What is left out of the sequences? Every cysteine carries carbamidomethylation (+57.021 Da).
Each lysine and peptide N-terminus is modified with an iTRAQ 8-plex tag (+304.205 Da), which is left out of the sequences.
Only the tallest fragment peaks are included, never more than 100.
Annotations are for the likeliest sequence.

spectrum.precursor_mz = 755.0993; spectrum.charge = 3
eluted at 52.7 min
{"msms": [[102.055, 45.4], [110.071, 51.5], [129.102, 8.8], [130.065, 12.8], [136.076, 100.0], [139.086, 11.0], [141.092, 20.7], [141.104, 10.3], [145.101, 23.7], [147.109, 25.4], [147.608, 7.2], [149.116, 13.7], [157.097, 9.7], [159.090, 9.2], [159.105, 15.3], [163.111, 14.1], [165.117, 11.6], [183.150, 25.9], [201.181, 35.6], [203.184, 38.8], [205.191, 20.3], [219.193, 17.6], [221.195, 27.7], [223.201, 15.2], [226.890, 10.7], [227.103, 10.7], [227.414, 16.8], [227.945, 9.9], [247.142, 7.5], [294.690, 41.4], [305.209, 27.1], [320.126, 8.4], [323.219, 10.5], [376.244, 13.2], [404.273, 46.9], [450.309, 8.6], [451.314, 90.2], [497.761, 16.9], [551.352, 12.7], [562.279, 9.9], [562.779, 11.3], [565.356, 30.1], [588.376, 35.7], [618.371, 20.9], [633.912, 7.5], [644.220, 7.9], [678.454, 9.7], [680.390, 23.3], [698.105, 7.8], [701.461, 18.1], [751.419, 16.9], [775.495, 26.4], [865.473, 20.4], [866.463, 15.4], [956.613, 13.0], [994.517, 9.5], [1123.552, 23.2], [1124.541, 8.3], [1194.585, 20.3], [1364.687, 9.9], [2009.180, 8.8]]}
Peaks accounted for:
451.31 y1 +K
588.38 y2 +H
294.69 y2(2+)
701.46 y3 +L
450.31 y5(2+) +VV
956.61 y6 +G
551.35 b2 +VF
680.39 b3 +E
751.42 b4 +A
865.47 b5 +N
994.52 b6 +E
1123.55 b7 +E
1194.59 b8 +A
1364.69 b10 +LG
102.06 imm. E
110.07 imm. H
305.21 tag ion
Best match: VFEANEEALGVVLHK (prob. 99%)
Modifications: only the fixed ones; Monoisotopic mass: 2262.2833 Da; Precursor error: -3.2 ppm; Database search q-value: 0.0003

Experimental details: organism=Capra hircus. Sample conditions: strain: Anhui white goat; material: ovary; itraq mix: prepubertal and pubertal ovaries. For digestion, trypsin was used. Which instrument? Q Exactive HF.